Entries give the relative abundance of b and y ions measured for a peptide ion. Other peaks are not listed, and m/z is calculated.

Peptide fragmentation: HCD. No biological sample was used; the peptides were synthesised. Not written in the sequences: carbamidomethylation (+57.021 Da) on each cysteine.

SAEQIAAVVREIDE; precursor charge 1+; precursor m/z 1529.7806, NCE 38
159.076:26 b2
288.119:51 b3
416.178:100 b4
529.262:44 b5
600.299:39 b6
661.315:12 y5
671.336:38 b7
760.384:8 y6
770.404:24 b8
1001.526:12 y9
1025.574:19 b10
1154.616:14 b11
1242.669:22 y11
1382.727:74 b13

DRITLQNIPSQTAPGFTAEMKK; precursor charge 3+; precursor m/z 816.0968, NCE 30
147.113:8 y1
275.208:5 y2
364.208:8 b6 2+
406.248:6 y3
421.230:23 b7 2+
456.236:2 y8 2+
477.772:11 b8 2+
486.267:8 b4
504.763:41 y9 2+
526.298:2 b9 2+
535.291:3 y4
540.281:8 y10 2+
599.351:20 b5
606.328:4 y5
654.834:2 y12 2+
684.367:11 b12 2+
698.350:2 y13 2+
707.376:7 y6
727.410:26 b6
746.877:24 y14 2+
803.419:2 y15 2+
841.453:78 b7
854.444:4 y7
911.466:12 y8
954.537:100 b8
1008.518:98 y9
1079.555:15 y10
1138.621:5 b10
1180.603:14 y11
1266.680:3 b11
1367.728:3 b12
1438.765:2 b13
1492.746:12 y14

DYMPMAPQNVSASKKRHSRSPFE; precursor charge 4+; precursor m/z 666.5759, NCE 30
148.060:23 y1
279.098:70 b2
410.138:9 b3
619.994:5 y16 3+
652.345:72 y17 3+
676.024:32 y18 3+
679.868:6 y11 2+
715.387:8 y12 2+
719.704:6 y19 3+
752.055:100 y20 3+
758.903:50 y13 2+
795.735:10 y21 3+
808.437:9 y14 2+
865.458:18 y15 2+
929.488:9 y16 2+
978.014:74 y17 2+
1013.532:23 y18 2+
1079.053:8 y19 2+

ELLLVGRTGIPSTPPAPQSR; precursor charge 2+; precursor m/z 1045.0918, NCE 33
175.119:40 y1
243.134:29 b2
356.218:37 b3
390.210:4 y3
469.302:18 b4
487.262:19 y4
655.352:3 y6
752.405:75 y7
761.410:6 y15 2+
781.493:13 b7
853.453:11 y8
867.487:11 y17 2+
882.541:5 b8
980.571:65 y19 2+
1037.537:100 y10
1052.646:39 b10
1150.621:5 y11
1207.643:18 y12
1308.691:28 y13
1337.779:34 b13
1602.921:5 b16

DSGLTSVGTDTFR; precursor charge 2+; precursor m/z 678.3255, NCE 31
175.119:12 y1
260.088:35 b3
373.172:14 b4
423.235:22 y3
696.331:100 y6
795.400:49 y7
882.432:77 y8
983.479:80 y9
1153.585:11 y11

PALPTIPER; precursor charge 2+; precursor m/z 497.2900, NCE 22
169.097:44 b2
175.119:1 y1
282.181:71 b3
356.703:11 y6 2+
379.234:2 b4
401.214:7 y3
413.245:23 y7 2+
480.282:1 b5
514.298:1 y4
593.366:3 b6
615.346:4 y5
712.399:100 y6
819.461:2 b8
825.483:13 y7
896.520:5 y8

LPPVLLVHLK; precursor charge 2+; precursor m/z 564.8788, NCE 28
147.113:1 y1
211.144:24 b2
260.197:2 y2
308.197:1 b3
397.256:4 y3
407.265:2 b4
411.284:1 y7 2+
435.284:1 b8 2+
459.810:14 y8 2+
491.826:1 b9 2+
496.324:3 y4
508.337:100 y9 2+
520.349:2 b5
609.408:4 y5
633.433:1 b6
722.492:6 y6
732.502:1 b7
821.561:3 y7
869.561:1 b8
918.614:66 y8
982.645:1 b9
1015.666:2 y9

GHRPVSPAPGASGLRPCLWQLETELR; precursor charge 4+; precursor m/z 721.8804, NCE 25
175.119:1 y1
195.088:2 b2
274.159:1 b5 2+
288.203:3 y2
317.675:2 b6 2+
351.189:2 b3
366.201:5 b7 2+
380.714:1 y6 2+
401.720:40 b8 2+
417.246:1 y3
444.743:1 y7 2+
450.246:6 b9 2+
478.757:7 b10 2+
514.275:9 b11 2+
518.293:3 y4
537.783:1 y8 2+
547.310:1 b5
557.791:4 b12 2+
566.627:1 b17 3+
586.302:1 b13 2+
604.321:2 b18 3+
634.342:6 b6
642.844:1 b14 2+
647.336:6 y5
666.348:2 b19 3+
695.030:100 y18 3+
709.034:4 b20 3+
718.709:1 y19 3+
720.895:2 b15 2+
731.395:1 b7
746.729:1 b21 3+
751.060:3 y20 3+
760.420:10 y6
780.071:1 y21 3+
789.743:1 b22 3+
800.917:1 y12 2+
802.432:57 b8
845.444:1 y23 3+
849.436:1 b17 2+
857.459:2 y13 2+
885.970:7 y14 2+
888.479:4 y7
897.478:3 y24 3+
905.978:5 b18 2+
929.486:12 y15 2+
956.506:1 b10
965.004:6 y16 2+
993.515:16 y17 2+
999.018:6 b19 2+
1027.543:1 b11
1042.041:41 y18 2+
1063.047:3 b20 2+
1074.558:1 y8
1077.560:3 y19 2+
1119.589:1 b21 2+
1126.086:1 y20 2+

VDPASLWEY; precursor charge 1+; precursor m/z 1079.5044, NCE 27
182.081:1 y1
215.103:2 b2
311.124:7 y2
312.155:7 b3
383.193:15 b4
470.225:30 b5
497.203:24 y3
583.309:100 b6
610.287:5 y4
697.319:4 y5
768.356:1 y6
769.388:79 b7
865.409:51 y7
898.430:47 b8
980.436:1 y8

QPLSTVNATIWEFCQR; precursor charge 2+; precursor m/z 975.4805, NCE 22
175.119:10 y1
463.208:12 y3
610.277:31 y4
626.351:9 b6
739.319:27 y5
925.398:100 y6
1038.483:12 y7
1139.530:24 y8
1210.567:12 y9
1324.610:51 y10